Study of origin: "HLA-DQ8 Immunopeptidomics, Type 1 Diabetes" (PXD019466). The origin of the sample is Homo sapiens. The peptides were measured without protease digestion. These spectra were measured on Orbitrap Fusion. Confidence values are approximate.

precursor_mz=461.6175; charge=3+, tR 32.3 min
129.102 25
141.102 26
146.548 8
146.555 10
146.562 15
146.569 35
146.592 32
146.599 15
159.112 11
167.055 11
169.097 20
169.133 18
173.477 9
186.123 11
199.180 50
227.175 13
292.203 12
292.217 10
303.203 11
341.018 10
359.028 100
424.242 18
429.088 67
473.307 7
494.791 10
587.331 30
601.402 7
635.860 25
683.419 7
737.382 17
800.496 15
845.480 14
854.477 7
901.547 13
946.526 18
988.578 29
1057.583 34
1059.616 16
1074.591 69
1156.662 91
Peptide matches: {"IIPASTGAAKAVGKV": "secure, 99%"}
Chemical formula: C62H111N17O18
Monoisotopic mass: 1381.8293 Da
Explained intensity: 28%
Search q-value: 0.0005
Species: Homo sapiens
Order not fixed by the main ion series: G7-A9, A11-V12, G13-V15
Fragment matches: y13 at 1156.662, a2 at 199.180, y11 at 988.578, y12 at 1059.616, y9 at 800.496, y10 at 901.547, b2 at 227.175, y3 at 303.203, y11^2 at 494.791, y6 at 601.402, y5 at 473.307